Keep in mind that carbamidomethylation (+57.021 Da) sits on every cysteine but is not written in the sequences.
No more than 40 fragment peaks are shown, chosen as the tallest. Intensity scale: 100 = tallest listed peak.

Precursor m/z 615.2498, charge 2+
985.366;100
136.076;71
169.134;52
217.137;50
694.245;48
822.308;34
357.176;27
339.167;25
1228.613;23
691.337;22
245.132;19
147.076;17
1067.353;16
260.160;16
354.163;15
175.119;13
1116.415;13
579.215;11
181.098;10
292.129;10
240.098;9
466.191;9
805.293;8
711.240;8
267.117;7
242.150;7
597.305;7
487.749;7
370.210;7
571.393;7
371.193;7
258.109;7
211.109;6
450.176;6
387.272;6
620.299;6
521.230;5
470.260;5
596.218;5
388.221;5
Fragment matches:
175.119,y1 +R
450.176,y3 +CD
579.215,y4 +E
694.245,y5 +D
822.308,y6 +Q
985.366,y7 +Y
1116.415,y8 +M
245.132,b2 +LM
217.137,a2
292.129,int YQ
136.076,immonium Y
Proposed peptide: LMYQDECDR (near certain)
Formula: C49H76N14O19S2 | Calculated monoisotopic mass: 1228.4853 Da | Matched intensity: 52% | Bond coverage: 7 of 8 | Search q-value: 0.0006 | Organism: Homo sapiens | Observed mass: 1228.485 Da | Residues whose order the peaks leave open: C7-D8

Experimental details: In terms of species, the sample is from Homo sapiens. Sample details: strain: HEK293T; material: cell lysate immunoprecipitate; genotype: overexpression of tagged ZMYND8, ubiquitin and SPOP. Protein cleavage by trypsin. Spectra were acquired on LTQ Orbitrap Elite. The peak lists were processed by MaxQuant, which moves fragments of known charge to their 1+ m/z.